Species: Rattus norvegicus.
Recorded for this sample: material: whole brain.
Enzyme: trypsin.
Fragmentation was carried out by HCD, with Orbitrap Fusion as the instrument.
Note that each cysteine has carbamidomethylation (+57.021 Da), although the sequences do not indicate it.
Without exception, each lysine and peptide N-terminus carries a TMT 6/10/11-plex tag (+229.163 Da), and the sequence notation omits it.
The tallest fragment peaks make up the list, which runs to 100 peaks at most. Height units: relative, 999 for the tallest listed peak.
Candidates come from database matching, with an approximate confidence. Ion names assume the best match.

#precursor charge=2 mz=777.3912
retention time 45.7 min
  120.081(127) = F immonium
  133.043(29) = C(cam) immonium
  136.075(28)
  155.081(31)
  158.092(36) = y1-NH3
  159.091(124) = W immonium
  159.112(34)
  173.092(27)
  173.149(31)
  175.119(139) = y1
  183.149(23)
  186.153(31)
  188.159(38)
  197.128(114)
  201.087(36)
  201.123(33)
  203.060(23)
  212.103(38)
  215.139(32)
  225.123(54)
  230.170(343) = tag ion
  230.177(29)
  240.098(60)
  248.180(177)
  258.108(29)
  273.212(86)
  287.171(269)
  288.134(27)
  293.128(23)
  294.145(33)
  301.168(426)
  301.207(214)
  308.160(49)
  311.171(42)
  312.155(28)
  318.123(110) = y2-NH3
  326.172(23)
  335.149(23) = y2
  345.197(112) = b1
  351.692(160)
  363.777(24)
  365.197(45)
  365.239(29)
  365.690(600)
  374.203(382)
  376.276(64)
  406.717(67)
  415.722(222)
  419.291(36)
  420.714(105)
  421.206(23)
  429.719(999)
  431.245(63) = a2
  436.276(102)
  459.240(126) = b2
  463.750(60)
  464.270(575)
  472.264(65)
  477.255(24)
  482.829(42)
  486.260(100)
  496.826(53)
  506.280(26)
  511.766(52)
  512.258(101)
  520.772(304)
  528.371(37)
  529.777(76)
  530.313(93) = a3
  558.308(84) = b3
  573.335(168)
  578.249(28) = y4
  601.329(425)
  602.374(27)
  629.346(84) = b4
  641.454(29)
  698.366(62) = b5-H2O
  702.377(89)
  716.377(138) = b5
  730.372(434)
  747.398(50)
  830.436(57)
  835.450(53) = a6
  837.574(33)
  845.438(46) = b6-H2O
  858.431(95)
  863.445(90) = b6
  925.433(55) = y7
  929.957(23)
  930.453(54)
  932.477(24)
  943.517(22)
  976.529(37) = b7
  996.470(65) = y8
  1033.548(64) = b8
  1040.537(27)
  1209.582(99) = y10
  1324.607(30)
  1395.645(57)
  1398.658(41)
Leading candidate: DNVASFIGWCR
Confidence in the match: high
PTMs: only the fixed ones
Precursor mass error: +1.2 ppm
Matched intensity: 21%
Bonds covered: 10 of 10
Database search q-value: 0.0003
Observed mass: 1552.768 Da
Residues the ladder does not order: none